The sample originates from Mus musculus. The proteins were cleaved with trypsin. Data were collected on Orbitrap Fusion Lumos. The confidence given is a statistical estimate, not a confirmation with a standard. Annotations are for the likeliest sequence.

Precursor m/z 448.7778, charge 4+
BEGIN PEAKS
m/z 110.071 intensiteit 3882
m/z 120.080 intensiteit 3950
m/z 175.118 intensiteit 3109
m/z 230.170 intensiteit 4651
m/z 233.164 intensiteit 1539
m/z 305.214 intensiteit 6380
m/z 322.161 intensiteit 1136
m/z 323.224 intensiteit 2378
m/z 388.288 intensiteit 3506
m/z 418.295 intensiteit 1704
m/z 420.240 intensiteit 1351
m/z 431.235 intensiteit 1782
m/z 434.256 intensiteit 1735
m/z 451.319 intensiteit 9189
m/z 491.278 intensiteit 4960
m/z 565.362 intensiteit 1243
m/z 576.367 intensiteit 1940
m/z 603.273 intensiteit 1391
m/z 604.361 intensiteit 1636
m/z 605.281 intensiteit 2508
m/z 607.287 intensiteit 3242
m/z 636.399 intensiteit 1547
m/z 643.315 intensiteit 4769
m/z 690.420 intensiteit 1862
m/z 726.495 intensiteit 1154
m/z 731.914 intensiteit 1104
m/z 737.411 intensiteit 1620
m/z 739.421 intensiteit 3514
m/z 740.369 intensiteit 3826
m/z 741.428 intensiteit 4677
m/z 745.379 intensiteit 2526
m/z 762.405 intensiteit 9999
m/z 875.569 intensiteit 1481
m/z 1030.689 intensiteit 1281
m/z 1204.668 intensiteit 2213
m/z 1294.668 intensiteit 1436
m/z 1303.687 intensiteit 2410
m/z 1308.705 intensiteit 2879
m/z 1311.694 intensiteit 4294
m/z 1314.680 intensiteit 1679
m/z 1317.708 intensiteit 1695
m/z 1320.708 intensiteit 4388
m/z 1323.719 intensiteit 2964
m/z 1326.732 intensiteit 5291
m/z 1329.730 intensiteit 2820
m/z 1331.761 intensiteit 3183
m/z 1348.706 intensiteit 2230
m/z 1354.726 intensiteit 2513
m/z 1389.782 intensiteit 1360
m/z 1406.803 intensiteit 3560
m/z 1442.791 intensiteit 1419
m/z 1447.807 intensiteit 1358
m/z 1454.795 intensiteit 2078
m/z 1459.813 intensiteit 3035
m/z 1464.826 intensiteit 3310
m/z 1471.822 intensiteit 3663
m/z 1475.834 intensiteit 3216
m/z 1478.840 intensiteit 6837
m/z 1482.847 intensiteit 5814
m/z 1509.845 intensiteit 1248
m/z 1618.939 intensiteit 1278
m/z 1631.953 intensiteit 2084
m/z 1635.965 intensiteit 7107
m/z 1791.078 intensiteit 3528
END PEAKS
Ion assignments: y1 +K[TMTpro] 451.319 | y3 +FK[TMTpro] 1030.689 | y6 +GED 1331.761 | b4 762.405 | b4-NH3 745.379 | imm. F 120.080 | intact tag 305.214
Peptide candidates:
1) [TMTpro]-RGEDFK[TMTpro]K[TMTpro] (confidence 90%)
Monoisotopic mass: 1791.0825 Da | Intensity explained: 19% | Backbone bonds with an ion: 3 of 6 | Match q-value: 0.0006 | Protein's organism: Mus musculus | Precursor neutral mass: 1791.082 Da